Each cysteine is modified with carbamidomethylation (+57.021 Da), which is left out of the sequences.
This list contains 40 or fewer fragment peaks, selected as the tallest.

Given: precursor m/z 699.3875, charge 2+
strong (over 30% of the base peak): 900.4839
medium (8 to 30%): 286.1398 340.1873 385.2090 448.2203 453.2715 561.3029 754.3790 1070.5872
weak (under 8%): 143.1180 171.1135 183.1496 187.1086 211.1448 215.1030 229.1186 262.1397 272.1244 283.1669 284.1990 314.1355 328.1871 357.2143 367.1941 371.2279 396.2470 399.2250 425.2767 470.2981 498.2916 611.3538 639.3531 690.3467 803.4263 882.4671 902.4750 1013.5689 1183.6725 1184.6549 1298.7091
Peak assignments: y7 (900.4839), b4 (385.2090), y9 (1070.5872), internal IPLE (453.2715), internal DLG (286.1398), internal PLE (340.1873), y3 (448.2203), y4 (561.3029), internal PLELWD (754.3790), b2 (215.1030), y5 (690.3467), a5 (470.2981), internal DLGI (399.2250), internal PLELW (639.3531), y8 (1013.5689), y6 (803.4263), b3 (328.1871), a2 (187.1086), internal LG (171.1135), internal IP (211.1448), b4-H2O (367.1941), y7-H2O (882.4671), y2 (262.1397), y10 (1183.6725), b5 (498.2916), a4 (357.2143), internal IP-CO (183.1496), y11 (1298.7091), internal LGI (284.1990), internal DL (229.1186), internal LG-CO (143.1180)
Sequence: VDLGIPLELWDK
Confidence: 0.99
Lower-ranked matches: none found
Modifications: none | Molecular formula: C66H104N14O19 | Calculated mass: 1396.7602 Da | Error: +0.2 ppm | Intensity explained: 93% | Backbone bonds with an ion: 10 of 11 | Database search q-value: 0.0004 | Order taken from the database: D11-K12

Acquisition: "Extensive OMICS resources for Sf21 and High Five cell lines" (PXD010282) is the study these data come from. Organisms in this study: Spodoptera frugiperda and Trichoplusia ni. Cleaved with trypsin. Where isotope peaks gave a fragment's charge, it was converted to its singly charged m/z.